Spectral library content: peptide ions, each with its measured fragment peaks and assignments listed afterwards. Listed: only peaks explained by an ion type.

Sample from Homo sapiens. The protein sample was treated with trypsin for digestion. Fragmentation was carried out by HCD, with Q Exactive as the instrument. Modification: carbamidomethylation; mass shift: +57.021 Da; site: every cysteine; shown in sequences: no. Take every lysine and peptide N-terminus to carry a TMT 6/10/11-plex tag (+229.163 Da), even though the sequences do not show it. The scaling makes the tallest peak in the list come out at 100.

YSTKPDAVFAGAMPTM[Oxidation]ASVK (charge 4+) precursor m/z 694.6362
m/z=120.081 | rel_int=21 | id=immonium F; m/z=136.076 | rel_int=12 | id=immonium Y; m/z=230.170 | rel_int=100 | id=tag ion; m/z=276.134 | rel_int=4 | id=internal-FAG; m/z=376.276 | rel_int=57 | id=y_1; m/z=393.234 | rel_int=4 | id=b_1
m/z=469.789 | rel_int=28 | id=b_4^2; m/z=475.344 | rel_int=41 | id=y_2; m/z=562.377 | rel_int=16 | id=y_3; m/z=575.828 | rel_int=70 | id=b_6^2; m/z=611.346 | rel_int=25 | id=b_7^2; m/z=633.414 | rel_int=17 | id=y_4
m/z=643.397 | rel_int=15 | id=internal-STKP; m/z=660.882 | rel_int=81 | id=b_8^2; m/z=678.631 | rel_int=11 | id=precursor-64^4; m/z=678.884 | rel_int=21 | id=precursor-64^4 iso1; m/z=679.133 | rel_int=15 | id=precursor-64^4 iso2; m/z=716.449 | rel_int=5 | id=y_5-64
m/z=734.417 | rel_int=51 | id=b_9^2; m/z=769.936 | rel_int=18 | id=b_10^2; m/z=798.446 | rel_int=77 | id=b_11^2; m/z=833.963 | rel_int=46 | id=b_12^2; m/z=899.485 | rel_int=16 | id=b_13^2; m/z=914.552 | rel_int=27 | id=y_7-64
Conf.: 0.85